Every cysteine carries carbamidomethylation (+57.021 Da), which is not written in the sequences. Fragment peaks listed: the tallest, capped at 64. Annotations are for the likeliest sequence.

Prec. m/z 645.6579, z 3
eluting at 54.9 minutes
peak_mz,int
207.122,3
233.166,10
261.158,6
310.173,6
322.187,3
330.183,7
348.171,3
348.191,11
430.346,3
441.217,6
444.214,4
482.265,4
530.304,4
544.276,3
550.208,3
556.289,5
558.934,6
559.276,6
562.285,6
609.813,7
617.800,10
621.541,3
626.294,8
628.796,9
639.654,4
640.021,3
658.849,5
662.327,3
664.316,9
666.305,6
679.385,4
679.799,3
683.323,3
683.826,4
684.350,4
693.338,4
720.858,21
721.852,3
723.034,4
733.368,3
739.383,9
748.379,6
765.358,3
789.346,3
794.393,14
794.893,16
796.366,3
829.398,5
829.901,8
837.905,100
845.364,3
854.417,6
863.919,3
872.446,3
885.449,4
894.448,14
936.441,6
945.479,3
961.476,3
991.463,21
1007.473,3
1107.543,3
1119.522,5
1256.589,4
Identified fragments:
310.173  y2+
441.217  y3+
626.294  y5+
739.383  y6+
854.417  y7+
991.463  y8+
1119.522  y9+
1256.589  y10+
628.796  y10++
664.316  y11++
720.858  y12++
794.393  y13++
837.905  y14++
894.448  y15++
261.158  b2+
348.191  b3+
679.385  b6+
829.398  y14-NH3++
885.449  y15-H2O++
330.183  b3-H2O+
233.166  a2+
639.654  precursor-H2O+++
322.187  int LAH
794.893  y13++ iso1
829.901  y14-NH3++ iso1
Candidate: FISFLAHQHDLGQMYK
Estimated confidence: 0.99
PTMs: none | Formula: C90H131N23O23S | Error: +0.5 ppm | Explained intensity: 67% | Bonds covered: 13 of 15 | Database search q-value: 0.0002 | Stretches of unproven order: G12-Q13, Y15-K16

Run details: The sample was taken from Adineta vaga. Protease: trypsin. Analysis was carried out on timsTOF Pro.